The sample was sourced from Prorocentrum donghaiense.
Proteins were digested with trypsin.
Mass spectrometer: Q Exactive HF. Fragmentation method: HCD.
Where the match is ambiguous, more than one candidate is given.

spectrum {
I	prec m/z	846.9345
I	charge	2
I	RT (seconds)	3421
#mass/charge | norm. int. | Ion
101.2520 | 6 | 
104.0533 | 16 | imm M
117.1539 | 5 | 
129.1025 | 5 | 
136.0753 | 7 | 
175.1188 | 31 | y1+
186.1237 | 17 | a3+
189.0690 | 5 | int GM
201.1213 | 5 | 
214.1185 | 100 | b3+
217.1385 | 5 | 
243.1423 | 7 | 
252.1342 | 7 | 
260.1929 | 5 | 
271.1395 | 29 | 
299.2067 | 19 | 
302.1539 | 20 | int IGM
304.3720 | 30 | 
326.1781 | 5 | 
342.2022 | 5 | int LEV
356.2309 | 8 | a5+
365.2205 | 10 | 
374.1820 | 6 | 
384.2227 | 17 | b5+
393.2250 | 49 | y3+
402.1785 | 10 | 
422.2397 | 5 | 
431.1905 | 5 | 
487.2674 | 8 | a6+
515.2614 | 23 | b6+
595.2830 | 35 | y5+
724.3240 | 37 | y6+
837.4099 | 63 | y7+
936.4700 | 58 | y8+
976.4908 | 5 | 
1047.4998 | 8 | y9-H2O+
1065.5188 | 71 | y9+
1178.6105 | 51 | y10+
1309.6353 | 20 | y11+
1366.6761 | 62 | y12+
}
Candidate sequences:
  GGVIGMLEVIESDFAR - near certain, 99%
Mods: none
Backbone bonds with an ion: 11 of 15
Order not shown by the fragments: G1-V3, S12-D13, F14-A15